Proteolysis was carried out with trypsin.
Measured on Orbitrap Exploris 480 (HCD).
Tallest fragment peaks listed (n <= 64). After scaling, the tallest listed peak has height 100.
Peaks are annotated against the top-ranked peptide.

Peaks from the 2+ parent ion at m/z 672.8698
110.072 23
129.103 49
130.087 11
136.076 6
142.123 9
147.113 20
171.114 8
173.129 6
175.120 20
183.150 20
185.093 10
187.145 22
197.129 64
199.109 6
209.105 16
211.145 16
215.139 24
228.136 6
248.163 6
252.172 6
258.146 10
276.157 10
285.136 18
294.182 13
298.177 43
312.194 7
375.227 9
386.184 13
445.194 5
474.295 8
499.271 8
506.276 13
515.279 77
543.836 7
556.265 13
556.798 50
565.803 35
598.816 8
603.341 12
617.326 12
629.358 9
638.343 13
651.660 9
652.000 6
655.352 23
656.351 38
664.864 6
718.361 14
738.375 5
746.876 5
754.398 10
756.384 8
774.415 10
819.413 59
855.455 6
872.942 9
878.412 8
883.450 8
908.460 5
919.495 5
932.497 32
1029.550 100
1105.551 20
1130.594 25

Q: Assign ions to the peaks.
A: 147.11 -> y1 | 276.16 -> y2 | 375.23 -> y3 | 474.30 -> y4 | 603.34 -> y5 | 718.36 -> y6 | 819.41 -> y7 | 932.50 -> y8 | 1029.55 -> y9 | 515.28 -> y9++ | 1130.59 -> y10 | 565.80 -> y10++ | 215.14 -> b2 | 129.10 -> y1-H2O | 130.09 -> y1-NH3 | 258.15 -> y2-H2O | 506.28 -> y9-H2O++ | 556.80 -> y10-H2O++ | 197.13 -> b2-H2O | 298.18 -> b3-H2O | 187.15 -> a2 | 171.11 -> int TP-CO | 183.15 -> int PL-CO | 199.11 -> int TP | 211.15 -> int PL | 294.18 -> int TPL-H2O | 312.19 -> int TPL | 445.19 -> int TDEV | 556.27 -> int PLTDE

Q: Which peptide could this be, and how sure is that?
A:
* LTTPLTDEVVEK (0.99)

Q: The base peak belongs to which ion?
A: Peak m/z 1029.550 -> y9: the last 9 residues (PLTDEVVEK), charge 1+.

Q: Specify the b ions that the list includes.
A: b2.

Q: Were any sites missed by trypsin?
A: None.

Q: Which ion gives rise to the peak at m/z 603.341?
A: Ion y5 is the peak at m/z 603.341: the last 5 residues (EVVEK), charge 1+.